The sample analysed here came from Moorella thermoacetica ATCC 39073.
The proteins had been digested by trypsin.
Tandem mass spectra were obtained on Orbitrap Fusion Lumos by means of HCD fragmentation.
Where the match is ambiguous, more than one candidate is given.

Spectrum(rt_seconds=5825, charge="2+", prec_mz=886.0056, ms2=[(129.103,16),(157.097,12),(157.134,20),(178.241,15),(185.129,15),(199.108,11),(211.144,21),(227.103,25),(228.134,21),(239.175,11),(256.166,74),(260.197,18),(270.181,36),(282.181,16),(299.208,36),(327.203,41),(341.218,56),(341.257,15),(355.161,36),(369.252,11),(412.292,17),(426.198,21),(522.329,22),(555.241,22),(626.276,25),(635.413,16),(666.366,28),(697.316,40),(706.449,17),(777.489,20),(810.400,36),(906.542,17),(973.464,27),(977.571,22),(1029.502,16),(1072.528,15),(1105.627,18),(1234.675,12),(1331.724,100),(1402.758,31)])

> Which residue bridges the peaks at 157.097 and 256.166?
Gap of 99.069 observed, consistent with residue mass 99.068 for valine (V).

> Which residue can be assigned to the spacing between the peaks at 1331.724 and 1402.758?
For a gap of 71.034, the match is alanine (A), with residue mass 71.037.

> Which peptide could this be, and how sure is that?
* VGVIAPEQAEAALYVLK: 99%

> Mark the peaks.
129.103: a2 | 157.097: b2 | 157.134: IA-28 internal | 185.129: IA internal | 199.108: PE-28 internal | 227.103: PE internal | 256.166: b3 | 260.197: y2 | 270.181: GVI internal | 282.181: IAP internal | 341.218: GVIA internal | 341.257: y3-18 | 355.161: PEQ internal | 369.252: b4 | 426.198: APEQ internal | 522.329: y4 | 555.241: PEQAE internal | 626.276: PEQAEA internal | 635.413: y5 | 666.366: y12^2+ | 706.449: y6 | 777.489: y7 | 977.571: y9 | 1105.627: y10 | 1234.675: y11 | 1331.724: y12 | 1402.758: y13

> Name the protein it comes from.
Xylose isomerase (Moth_2026, Q2RGW7), residues 282 to 298.